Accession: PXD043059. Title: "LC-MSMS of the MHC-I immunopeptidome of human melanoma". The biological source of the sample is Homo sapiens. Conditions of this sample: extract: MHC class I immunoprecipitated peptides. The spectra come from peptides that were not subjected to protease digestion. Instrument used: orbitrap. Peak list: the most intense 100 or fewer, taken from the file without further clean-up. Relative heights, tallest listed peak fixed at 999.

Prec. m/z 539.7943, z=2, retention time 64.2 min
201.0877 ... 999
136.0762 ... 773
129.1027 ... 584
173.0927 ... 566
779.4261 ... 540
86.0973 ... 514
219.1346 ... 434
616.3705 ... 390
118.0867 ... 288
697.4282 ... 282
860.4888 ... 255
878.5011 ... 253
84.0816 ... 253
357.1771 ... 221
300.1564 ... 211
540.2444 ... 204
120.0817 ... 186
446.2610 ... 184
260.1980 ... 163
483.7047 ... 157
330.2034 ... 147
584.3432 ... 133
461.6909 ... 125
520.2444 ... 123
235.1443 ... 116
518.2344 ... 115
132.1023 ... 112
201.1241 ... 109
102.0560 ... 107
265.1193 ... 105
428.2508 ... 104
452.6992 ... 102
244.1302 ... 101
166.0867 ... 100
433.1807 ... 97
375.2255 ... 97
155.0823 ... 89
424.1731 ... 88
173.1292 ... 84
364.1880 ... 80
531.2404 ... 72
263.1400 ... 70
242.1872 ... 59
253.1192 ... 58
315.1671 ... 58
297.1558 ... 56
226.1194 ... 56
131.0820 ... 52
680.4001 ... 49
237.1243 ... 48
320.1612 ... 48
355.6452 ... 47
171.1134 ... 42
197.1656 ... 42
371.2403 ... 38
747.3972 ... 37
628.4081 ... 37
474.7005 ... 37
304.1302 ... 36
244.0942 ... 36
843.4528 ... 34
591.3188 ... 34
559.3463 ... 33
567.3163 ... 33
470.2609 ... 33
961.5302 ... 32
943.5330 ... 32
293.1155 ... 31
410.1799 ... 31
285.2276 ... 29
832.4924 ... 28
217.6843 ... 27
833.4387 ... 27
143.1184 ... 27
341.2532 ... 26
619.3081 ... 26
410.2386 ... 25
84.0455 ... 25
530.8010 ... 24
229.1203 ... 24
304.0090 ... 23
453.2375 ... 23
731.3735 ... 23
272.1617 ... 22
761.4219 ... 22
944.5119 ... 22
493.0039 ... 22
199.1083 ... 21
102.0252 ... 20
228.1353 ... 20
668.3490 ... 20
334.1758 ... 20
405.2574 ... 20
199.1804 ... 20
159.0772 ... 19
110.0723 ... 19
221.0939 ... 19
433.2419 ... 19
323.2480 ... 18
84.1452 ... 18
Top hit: AEVYGIADKI
Est. probability: 99%
Formula: C49H79N11O16 | Monoisotopic mass: 1077.5706 Da | Error: +3.2 ppm | Cleavages seen: 8 of 9 | Precursor neutral mass: 1077.574 Da | Residues the ladder does not order: A1-E2
Matched peaks: imm. E-H2O (84.0455), imm. K-NH3 (84.0816), imm. L/I (86.0973), imm. E (102.0560), y1 (132.1023), imm. Y (136.0762), internal GI-CO (143.1184), internal GI (171.1134), a2 (173.0927), b2 (201.0877), internal EV-CO (201.1241), internal YG (221.0939), internal EV (229.1203), internal VY-CO (235.1443), y2-H2O (242.1872), internal DK (244.1302), y2 (260.1980), internal VY (263.1400), a3 (272.1617), b3 (300.1564), internal ADK (315.1671), internal VYG (320.1612), internal YGI (334.1758), internal GIAD (357.1771), y3 (375.2255), y4-H2O (428.2508), y4 (446.2610), b5 (520.2444), y5 (559.3463), y6 (616.3705), y7-H2O (761.4219), y7 (779.4261), y8-H2O (860.4888), y8 (878.5011)